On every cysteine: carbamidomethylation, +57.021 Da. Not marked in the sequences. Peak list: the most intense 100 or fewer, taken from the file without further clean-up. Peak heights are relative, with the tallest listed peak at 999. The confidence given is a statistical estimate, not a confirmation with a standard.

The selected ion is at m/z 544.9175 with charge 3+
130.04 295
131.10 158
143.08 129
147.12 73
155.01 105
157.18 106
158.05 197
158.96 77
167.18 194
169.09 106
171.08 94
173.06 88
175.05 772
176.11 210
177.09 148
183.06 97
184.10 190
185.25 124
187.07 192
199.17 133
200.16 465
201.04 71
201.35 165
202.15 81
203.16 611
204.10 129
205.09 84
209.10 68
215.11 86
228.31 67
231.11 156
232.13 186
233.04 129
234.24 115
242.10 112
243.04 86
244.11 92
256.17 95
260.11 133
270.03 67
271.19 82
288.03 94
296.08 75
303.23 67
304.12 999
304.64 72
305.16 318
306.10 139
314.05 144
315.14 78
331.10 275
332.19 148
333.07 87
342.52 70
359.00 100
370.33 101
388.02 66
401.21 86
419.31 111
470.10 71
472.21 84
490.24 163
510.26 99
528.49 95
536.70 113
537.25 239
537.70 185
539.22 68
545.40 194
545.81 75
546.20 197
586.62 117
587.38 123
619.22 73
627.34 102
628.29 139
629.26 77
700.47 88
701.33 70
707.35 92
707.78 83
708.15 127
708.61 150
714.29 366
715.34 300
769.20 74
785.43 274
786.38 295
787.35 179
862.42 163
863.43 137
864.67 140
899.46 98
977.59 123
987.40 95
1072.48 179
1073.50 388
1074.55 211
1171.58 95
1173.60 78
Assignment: MAQMVSSLASHADER
Reliability: confident
Mods: none; Formula: C65H109N21O24S2; Precursor mass error: -5.4 ppm; Explained intensity: 30%; Precursor neutral mass: 1631.731 Da
Fragment ions: 175.05 y1, 304.12 y2, 490.24 y4, 627.34 y5, 714.29 y6, 785.43 y7, 1072.48 y10, 537.25 y10++, 1171.58 y11, 203.16 b2, 331.10 b3, 158.05 y1-NH3, 472.21 y4-H2O, 303.23 a3, 314.05 b3-NH3 or y5++, 539.22 precursor-H2O+++

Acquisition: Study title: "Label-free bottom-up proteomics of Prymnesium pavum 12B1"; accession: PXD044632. The biological source of the sample is Prymnesium parvum. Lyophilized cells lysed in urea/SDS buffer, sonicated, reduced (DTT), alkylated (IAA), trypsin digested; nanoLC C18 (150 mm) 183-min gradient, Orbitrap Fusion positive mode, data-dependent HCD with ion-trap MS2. The proteins underwent trypsin digestion. The fragmentation method was HCD, and the measurements were made on Orbitrap Fusion. Expect fragment mass errors of up to 0.5 m/z.